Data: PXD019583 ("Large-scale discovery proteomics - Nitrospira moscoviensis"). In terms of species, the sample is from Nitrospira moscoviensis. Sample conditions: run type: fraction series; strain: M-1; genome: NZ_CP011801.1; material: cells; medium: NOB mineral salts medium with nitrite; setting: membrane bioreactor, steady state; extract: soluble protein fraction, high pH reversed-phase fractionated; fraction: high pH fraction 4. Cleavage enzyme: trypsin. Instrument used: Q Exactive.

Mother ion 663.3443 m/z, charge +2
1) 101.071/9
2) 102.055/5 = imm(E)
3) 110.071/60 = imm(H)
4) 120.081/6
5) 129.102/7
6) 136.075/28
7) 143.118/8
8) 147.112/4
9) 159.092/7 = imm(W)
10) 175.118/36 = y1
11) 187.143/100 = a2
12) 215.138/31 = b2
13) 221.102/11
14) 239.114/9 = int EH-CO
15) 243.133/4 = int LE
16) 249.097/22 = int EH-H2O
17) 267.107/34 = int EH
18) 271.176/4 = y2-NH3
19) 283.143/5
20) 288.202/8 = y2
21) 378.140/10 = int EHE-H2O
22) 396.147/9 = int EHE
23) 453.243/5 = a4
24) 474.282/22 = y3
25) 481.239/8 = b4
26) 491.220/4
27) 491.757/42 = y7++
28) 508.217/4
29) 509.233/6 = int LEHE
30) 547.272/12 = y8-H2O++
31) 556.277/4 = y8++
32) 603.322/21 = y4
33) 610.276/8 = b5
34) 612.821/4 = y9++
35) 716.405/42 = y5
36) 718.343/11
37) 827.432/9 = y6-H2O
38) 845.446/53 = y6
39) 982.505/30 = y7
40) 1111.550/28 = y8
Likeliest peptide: TLEHELEWIR
How sure: firm
Also possible: none close
Modified residues: none; Mass error: -2.6 ppm; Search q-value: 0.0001; From protein: Energy-dependent translational throttle protein EttA (yjjK, A0A0K2GK24); Position in protein: 273-282; Species: Nitrospira moscoviensis; Precursor neutral mass: 1324.674 Da; Order taken from the database: none